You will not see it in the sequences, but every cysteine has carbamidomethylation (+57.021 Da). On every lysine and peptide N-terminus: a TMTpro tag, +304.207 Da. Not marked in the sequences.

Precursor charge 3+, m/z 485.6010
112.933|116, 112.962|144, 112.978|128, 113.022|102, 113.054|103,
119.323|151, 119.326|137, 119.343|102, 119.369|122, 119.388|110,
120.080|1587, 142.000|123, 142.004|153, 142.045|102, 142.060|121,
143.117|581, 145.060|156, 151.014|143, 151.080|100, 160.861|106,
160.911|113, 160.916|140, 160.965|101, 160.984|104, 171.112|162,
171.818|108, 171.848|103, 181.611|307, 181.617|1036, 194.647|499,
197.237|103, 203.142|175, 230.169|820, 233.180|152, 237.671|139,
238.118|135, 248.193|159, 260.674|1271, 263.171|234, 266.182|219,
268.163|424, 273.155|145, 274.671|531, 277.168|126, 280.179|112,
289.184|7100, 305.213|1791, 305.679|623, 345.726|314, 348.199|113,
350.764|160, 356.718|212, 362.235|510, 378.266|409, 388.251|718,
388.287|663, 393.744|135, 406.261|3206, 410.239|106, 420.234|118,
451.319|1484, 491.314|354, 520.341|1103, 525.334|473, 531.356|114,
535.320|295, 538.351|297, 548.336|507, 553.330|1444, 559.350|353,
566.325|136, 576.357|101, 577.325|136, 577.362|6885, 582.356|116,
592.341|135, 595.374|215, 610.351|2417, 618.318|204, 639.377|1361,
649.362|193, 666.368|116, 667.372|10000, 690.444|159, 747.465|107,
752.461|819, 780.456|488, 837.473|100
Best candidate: TFGGLGS[Phospho]K
Match probability: 0.99
PTMs: phosphorylation on S7; Molecular formula: C50[13C]14H106N11[15N]4O20P; Calculated monoisotopic mass: 1453.7827 Da; Explained intensity: 76%; Organism: Homo sapiens; Peptide ends: one end was not made by the enzyme; Stretches of unproven order: none
Peak identities: 451.32 y(1), 618.32 y(2), 406.26 b(1), 553.33 b(2), 610.35 b(3), 667.37 b(4), 780.46 b(5), 837.47 b(6), 520.34 y(2)-H3PO4, 260.67 y(2)-H3PO4++, 577.36 y(3)-H3PO4, 289.18 y(3)-H3PO4++, 690.44 y(4)-H3PO4, 345.73 y(4)-H3PO4++, 747.47 y(5)-H3PO4, 535.32 b(2)-H2O, 592.34 b(3)-H2O, 649.36 b(4)-H2O, 378.27 a(1), 525.33 a(2), 582.36 a(3), 639.38 a(4), 752.46 a(5), 143.12 int(GL-CO), 171.11 int(GL), 120.08 imm. F, 305.21 tag ion

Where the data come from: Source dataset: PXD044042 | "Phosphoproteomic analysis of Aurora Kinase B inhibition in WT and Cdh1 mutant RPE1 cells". The sample analysed here came from Homo sapiens. Sample conditions: strain: RPE1; material: cells; tmt mix: wild type and Cdh1 mutant, barasertib and untreated. Cleaved with trypsin. Acquisition details: instrument Orbitrap Eclipse, fragmentation HCD.